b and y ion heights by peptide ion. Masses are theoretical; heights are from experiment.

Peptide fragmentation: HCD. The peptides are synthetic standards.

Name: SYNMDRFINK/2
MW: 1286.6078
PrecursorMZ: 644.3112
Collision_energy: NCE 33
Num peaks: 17
147.113 475 y1
251.103 350 b2
261.156 549 y2
365.146 150 b3
374.240 50 y3
462.242 25 y7++
519.263 250 y8++
521.308 50 y4
600.795 125 y9++
677.409 250 y5
767.314 325 b6
792.436 250 y6
914.383 350 b7
923.477 400 y7
1027.467 375 b8
1037.520 999 y8
1141.510 325 b9

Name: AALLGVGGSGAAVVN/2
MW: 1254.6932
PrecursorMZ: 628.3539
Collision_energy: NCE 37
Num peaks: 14
133.061 999 y1
143.081 60 b2
232.129 470 y2
256.166 390 b3
369.250 50 b4
402.235 20 y4
426.271 140 b5
525.340 100 b6
582.361 30 b7
639.382 20 b8
726.414 30 b9
783.436 70 b10
854.473 110 b11
925.510 90 b12

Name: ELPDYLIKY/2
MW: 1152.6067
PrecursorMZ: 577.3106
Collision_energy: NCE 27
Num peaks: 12
182.081 70 y1
243.134 110 b2
310.176 140 y2
423.260 50 y3
456.247 999 y7++
512.789 20 y8++
536.344 50 y4
699.408 70 y5
731.361 20 b6
814.435 60 y6
844.445 10 b7
911.487 460 y7